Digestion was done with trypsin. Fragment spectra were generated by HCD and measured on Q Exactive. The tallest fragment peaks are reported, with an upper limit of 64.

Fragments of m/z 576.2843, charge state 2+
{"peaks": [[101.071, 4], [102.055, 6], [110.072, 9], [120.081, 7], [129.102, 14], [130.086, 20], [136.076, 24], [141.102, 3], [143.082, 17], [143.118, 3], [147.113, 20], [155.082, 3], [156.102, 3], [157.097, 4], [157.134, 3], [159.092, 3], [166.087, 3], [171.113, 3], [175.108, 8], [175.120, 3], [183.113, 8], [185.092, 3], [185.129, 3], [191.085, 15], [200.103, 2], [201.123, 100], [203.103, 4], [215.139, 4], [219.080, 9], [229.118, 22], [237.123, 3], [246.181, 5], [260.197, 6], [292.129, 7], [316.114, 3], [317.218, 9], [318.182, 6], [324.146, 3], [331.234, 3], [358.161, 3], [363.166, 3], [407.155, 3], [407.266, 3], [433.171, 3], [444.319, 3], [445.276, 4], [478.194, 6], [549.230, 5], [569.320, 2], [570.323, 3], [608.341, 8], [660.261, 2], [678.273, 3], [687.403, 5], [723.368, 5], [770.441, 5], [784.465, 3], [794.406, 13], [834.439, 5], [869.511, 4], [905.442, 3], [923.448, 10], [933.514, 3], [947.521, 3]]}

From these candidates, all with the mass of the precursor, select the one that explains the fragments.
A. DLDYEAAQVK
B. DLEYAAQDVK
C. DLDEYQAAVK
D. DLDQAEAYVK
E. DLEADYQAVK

E (DLEADYQAVK). Matching the b and y ions to the spectrum gives 5 for A, 6 for B, 5 for C, 4 for D and 10 for E.

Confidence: almost certain
Fragment assignments:
- 147.11: y1
- 246.18: y2
- 317.22: y3
- 445.28: y4
- 608.34: y5
- 723.37: y6
- 794.41: y7
- 923.45: y8
- 229.12: b2
- 358.16: b3
- 129.10: y1-H2O
- 130.09: y1-NH3
- 905.44: y8-H2O
- 201.12: a2
- 143.12: int. AV-CO
- 171.11: int. AV
- 200.10: int. QA
- 292.13: int. YQ
- 316.11: int. EAD
- 363.17: int. YQA
- 407.16: int. DYQ
- 478.19: int. ADYQ
- 101.07: immonium Q
- 102.06: immonium E
- 136.08: immonium Y